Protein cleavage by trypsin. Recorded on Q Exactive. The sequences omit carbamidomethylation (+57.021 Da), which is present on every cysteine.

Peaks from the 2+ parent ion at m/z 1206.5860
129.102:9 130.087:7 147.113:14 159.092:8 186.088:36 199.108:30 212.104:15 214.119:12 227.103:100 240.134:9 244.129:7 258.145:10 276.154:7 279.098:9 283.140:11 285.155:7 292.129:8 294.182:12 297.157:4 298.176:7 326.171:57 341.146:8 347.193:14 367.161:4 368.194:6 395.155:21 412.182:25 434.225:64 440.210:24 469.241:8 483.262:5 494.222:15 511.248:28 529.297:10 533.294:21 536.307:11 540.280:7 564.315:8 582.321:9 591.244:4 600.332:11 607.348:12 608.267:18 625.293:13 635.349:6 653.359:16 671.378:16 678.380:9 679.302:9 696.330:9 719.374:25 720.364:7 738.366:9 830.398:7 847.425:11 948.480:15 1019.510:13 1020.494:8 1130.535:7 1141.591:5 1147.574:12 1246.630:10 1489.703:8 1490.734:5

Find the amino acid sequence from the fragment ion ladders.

The precursor, m/z 1206.5860 with charge state 2+, has neutral mass 2411.157 Da.

y series, C-terminal end first, starting from the mass of water plus a proton (19.018):
y1 147.113: +128.095 = K
y2 276.154: +129.041 = E
y3 347.193: +71.039 = A
y4 434.225: +87.032 = S
y5 533.294: +99.069 = V
y6 719.374: +186.080 = W
y7 847.425: +128.051 = Q
y8 948.480: +101.055 = T
y9 1019.510: +71.030 = A
y10 1147.574: +128.064 = Q
y11 1246.630: +99.056 = V
y13 1489.703: +243.073 = a mass that would fit D + Q, or E + N
MH+ - last y ion: 922.46 = a stretch that the mass alone does not identify

The b ions, taken from the N-terminus, build up from a proton (1.007):
b2 186.088: +185.081 = a mass that would fit A + N, or G + Q
b3 283.140: +97.052 = P
b4 412.182: +129.042 = E
b5 511.248: +99.066 = V
b6 625.293: +114.045 = N
b7 696.330: +71.037 = A

Across the two ladders, b 696.330 to the complement of y 1489.703: 227.14 = a mass that would fit A + R, or L/I + N, or Q + V

Result: [185.081]PEVNA[227.14][243.073]VQATQWVSAEK, incomplete where a mass is shown.

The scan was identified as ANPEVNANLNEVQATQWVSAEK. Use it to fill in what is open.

- AN: calculated 185.080, observed 185.081
- NL: calculated 227.127, observed 227.14
- NE: calculated 243.086, observed 243.073
Whole peptide: calculated 2411.172 Da, measured 2411.157.

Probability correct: 99%
Identified fragments: {"y1-H2O": 129.102, "y1-NH3": 130.087, "y1": 147.113, "W immonium": 159.092, "b2": 186.088, "internal PE-CO": 199.108, "internal NP": 212.104, "internal VN": 214.119, "internal PE": 227.103, "y2-H2O": 258.145, "y2": 276.154, "b3": 283.140, "internal VNA": 285.155, "internal PEV": 326.171, "internal NPE": 341.146, "y3": 347.193, "b4-NH3": 395.155, "b4": 412.182, "y4": 434.225, "internal NPEV": 440.210, "b5-NH3": 494.222, "b5": 511.248, "y5": 533.294, "b6-NH3": 608.267, "b6": 625.293, "b7-NH3": 679.302, "b7": 696.330, "y6": 719.374, "y7-NH3": 830.398, "y7": 847.425, "y8": 948.480, "y9": 1019.510, "y10-NH3": 1130.535, "y10": 1147.574, "y11": 1246.630, "y13": 1489.703}